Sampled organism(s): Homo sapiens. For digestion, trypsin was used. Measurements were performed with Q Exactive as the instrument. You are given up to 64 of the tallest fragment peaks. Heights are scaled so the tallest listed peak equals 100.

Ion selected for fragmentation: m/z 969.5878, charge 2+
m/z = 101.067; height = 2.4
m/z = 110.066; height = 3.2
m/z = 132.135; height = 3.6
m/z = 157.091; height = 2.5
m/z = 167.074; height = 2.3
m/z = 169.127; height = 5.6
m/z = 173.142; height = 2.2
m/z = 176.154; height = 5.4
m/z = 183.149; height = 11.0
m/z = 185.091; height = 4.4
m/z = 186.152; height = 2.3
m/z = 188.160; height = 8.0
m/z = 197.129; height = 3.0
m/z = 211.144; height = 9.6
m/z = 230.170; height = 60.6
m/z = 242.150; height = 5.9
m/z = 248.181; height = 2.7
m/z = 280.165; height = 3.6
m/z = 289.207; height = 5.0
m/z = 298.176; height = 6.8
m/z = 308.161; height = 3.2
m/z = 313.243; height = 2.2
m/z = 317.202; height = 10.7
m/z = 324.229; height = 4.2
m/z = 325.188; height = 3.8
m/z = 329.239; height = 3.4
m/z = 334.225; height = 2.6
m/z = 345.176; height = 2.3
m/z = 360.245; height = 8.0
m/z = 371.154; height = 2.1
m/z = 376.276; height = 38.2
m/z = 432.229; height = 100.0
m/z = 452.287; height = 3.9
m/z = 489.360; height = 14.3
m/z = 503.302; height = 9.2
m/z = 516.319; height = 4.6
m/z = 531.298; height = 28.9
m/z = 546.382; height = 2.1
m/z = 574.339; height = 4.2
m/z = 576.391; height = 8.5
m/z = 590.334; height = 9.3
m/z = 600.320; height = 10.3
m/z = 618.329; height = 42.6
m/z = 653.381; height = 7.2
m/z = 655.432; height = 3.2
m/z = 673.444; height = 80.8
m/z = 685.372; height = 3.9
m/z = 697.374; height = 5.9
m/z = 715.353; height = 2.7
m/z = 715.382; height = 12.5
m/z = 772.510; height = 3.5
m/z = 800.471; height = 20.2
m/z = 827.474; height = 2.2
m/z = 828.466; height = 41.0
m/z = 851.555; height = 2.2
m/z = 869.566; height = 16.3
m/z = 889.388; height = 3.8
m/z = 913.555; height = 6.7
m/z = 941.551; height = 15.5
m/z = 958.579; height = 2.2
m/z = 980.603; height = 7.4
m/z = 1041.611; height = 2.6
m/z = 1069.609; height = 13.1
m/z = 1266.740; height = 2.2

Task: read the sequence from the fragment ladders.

The precursor at m/z 969.5878 with charge 2+ has a neutral mass of 1937.161 Da.

y fragments, read from the C-terminus, starting with one water and one proton (19.018):
y1 376.276: +357.258 = K(+229.16)
y2 489.360: +113.084 = L/I
y3 576.391: +87.031 = S
y4 673.444: +97.053 = P
y5 772.510: +99.066 = V
y6 869.566: +97.056 = P
From the last y ion up to MH+: 1068.60 = an unresolved gap

The b-ion series, read from the N-terminus, with a start of 1.007 (one proton):
b1 317.202: +316.195 = S with the terminal +229.16
b2 432.229: +115.027 = D
b3 531.298: +99.069 = V
b4 618.329: +87.031 = S
b5 715.382: +97.053 = P
b6 828.466: +113.084 = L/I
b7 941.551: +113.085 = L/I
b8 1069.609: +128.058 = Q

The matching peptide is (+229.16)-SDVSPIIQPVPSIK(+229.16); 1937.160 Da is its calculated mass. Telling L from I takes more than these masses.

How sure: 0.99
Fragment assignments:
376.276 → y1
489.360 → y2
576.391 → y3
673.444 → y4
772.510 → y5
869.566 → y6
317.202 → b1
432.229 → b2
531.298 → b3
618.329 → b4
715.382 → b5
828.466 → b6
941.551 → b7
1069.609 → b8
655.432 → y4-H2O
851.555 → y6-H2O
980.603 → y7-NH3
600.320 → b4-H2O
697.374 → b5-H2O
289.207 → a1
503.302 → a3
590.334 → a4
800.471 → a6
913.555 → a7
1041.611 → a8
183.149 → int(PI-CO)
185.091 → int(SP)
197.129 → int(PV)
211.144 → int(PI)
242.150 → int(IQ)
280.165 → int(SPI-H2O)
298.176 → int(SPI)
324.229 → int(PII)
325.188 → int(QPV)
452.287 → int(PIIQ)
230.170 → intact tag